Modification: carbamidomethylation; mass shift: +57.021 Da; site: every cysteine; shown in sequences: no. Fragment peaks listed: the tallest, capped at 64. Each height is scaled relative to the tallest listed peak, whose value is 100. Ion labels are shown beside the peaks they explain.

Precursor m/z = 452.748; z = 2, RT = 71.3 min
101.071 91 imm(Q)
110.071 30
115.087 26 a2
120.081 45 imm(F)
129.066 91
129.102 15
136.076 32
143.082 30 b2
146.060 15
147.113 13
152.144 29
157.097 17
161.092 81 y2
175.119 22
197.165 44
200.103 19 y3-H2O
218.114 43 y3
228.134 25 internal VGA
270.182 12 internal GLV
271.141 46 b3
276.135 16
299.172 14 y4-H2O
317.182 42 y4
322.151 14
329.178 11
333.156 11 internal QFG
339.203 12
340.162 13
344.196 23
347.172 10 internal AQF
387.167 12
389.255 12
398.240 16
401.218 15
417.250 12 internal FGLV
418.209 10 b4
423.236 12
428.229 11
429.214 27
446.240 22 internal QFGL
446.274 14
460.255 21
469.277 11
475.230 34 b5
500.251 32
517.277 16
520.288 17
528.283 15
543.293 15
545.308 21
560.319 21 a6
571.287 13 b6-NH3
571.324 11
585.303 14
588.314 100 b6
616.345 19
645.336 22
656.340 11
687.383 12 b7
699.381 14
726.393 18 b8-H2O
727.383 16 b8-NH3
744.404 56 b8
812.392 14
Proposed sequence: AAQFGLVGAA (99%)
Cleavages seen: 7 of 9; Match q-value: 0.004; Protein match: Elastin (ELN, P15502); Peptide ends: one end was not made by the enzyme; Residues whose order the peaks leave open: none

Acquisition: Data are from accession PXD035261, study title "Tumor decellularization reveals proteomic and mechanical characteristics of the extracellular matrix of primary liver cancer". The origin of the sample is Homo sapiens. The sample was digested using trypsin. Peptides were fragmented with HCD and the spectra were recorded on Orbitrap Fusion Lumos.